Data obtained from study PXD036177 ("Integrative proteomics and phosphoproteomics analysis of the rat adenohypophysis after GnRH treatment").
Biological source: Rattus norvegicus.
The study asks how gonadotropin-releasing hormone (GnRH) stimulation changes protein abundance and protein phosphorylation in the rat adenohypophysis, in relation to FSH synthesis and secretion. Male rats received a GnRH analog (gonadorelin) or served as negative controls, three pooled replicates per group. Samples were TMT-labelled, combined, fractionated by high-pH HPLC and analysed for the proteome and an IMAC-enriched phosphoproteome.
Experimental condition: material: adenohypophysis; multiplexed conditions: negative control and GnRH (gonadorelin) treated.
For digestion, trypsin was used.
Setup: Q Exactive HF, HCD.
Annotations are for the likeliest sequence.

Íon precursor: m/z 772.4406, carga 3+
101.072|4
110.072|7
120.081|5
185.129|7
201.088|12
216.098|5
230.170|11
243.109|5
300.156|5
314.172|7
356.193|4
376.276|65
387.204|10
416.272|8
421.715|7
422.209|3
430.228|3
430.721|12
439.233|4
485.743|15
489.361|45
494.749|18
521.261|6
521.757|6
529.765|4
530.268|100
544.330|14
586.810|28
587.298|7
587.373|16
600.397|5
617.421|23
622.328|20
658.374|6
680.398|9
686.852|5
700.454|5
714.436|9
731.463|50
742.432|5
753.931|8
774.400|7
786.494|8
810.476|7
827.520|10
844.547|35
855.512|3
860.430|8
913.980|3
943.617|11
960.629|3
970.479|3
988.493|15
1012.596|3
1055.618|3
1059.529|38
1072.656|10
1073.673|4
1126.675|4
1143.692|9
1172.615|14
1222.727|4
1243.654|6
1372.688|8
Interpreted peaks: {"y1": 376.276, "y2": 489.361, "y3": 617.421, "y4": 731.463, "y5": 844.547, "y6": 943.617, "y7": 1072.656, "y8": 1143.692, "b2": 416.272, "b3": 544.330, "b4": 658.374, "b6": 860.430, "b7": 988.493, "b8": 1059.529, "b9": 1172.615, "b10": 1243.654, "b11": 1372.688, "y3-NH3": 600.397, "y4-NH3": 714.436, "y5-NH3": 827.520, "y8-NH3": 1126.675, "b7-H2O": 970.479, "int AL": 185.129, "int AE": 201.088, "int SQ": 216.098, "int QN": 243.109, "int AEV": 300.156, "int LAE": 314.172, "int LNQ": 356.193, "imm. Q": 101.072, "tag ion": 230.170}
Rank 1: [TMT6plex]-SVQNDSQALAEVLNQLK[TMT6plex] (0.99)
Mods: a TMT 6/10/11-plex tag on the N-terminus and a TMT 6/10/11-plex tag on K17
Calculated monoisotopic mass: 2314.2898 Da
Bond coverage: 14 of 16
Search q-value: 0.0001
From protein: Desmoplakin (Dsp, F1LMV6)
Protein positions: 718-734
Precursor neutral mass: 2314.300 Da